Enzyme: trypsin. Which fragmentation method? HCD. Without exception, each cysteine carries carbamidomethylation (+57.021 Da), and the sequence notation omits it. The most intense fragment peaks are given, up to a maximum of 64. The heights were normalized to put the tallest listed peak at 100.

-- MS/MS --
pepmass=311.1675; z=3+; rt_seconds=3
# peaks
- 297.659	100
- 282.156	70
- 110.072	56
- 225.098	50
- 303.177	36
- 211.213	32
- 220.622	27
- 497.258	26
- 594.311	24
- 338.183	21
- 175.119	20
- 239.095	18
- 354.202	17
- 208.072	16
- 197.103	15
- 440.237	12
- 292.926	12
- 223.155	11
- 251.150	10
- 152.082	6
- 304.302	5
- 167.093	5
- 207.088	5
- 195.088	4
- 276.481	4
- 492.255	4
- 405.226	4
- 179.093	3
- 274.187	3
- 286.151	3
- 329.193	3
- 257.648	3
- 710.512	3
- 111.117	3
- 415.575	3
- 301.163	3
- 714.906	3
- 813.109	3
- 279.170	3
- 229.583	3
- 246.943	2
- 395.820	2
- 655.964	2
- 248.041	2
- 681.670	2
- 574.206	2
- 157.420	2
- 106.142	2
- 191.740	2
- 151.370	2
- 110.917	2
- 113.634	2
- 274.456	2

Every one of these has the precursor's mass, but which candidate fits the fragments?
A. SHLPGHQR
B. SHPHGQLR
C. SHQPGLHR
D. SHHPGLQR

(A)

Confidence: near certain
Ion assignments: 175.119: y1 +R; 303.177: y2 +Q; 440.237: y3 +H; 220.622: y3++; 497.258: y4 +G; 594.311: y5 +P; 297.659: y5++; 354.202: y6++ +L; 282.156: y7+++ +H; 225.098: b2 +SH; 338.183: b3 +L; 492.255: b5 +PG; 286.151: y2-NH3; 207.088: b2-H2O; 197.103: a2; 167.093: int. GH-CO; 195.088: int. GH; 223.155: int. HL-CO; 251.150: int. HL; 405.226: int. HLPG; 110.072: immonium H